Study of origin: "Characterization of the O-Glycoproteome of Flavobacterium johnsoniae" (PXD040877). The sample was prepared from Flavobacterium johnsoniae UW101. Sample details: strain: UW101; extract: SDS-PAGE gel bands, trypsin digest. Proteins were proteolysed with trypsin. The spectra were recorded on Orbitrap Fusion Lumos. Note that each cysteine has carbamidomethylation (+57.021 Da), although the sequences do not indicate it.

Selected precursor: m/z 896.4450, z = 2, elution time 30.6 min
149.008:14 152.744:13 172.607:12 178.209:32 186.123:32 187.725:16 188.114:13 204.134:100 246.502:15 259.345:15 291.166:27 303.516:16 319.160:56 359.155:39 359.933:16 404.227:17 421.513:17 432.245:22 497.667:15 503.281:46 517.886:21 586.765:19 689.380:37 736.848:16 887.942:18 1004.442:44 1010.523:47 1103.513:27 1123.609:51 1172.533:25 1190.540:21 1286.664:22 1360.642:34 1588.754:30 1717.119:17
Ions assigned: 204.134 (y2 +GK), 319.160 (y3 +D), 432.245 (y4 +L), 503.281 (y5 +A), 689.380 (y7 +SV), 186.123 (b2 +KG), 404.227 (b4 +FA), 1004.442 (b9), 1103.513 (b10 +V), 1190.540 (b11 +S), 1360.642 (b13 +VA), 1588.754 (b15 +LD), 1172.533 (b11-H2O), 586.765 (b11-H2O++)
Proposed peptides:
#1 KGFAENNNEVSVALDGK [very high, 99%]
Chemical formula: C76H122N22O28
Calculated monoisotopic mass: 1790.8799 Da
Matched intensity: 53%
Backbone bonds with an ion: 9 of 16
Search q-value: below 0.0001
Observed mass: 1790.875 Da
Apparently also in the isolation window: TEQFYLGGKYNTVSGK/2 at m/z 896.44, with 291.166 (y3), 359.155 (b3), 1010.523 (y10), 1123.609 (y11), 1286.664 (y12)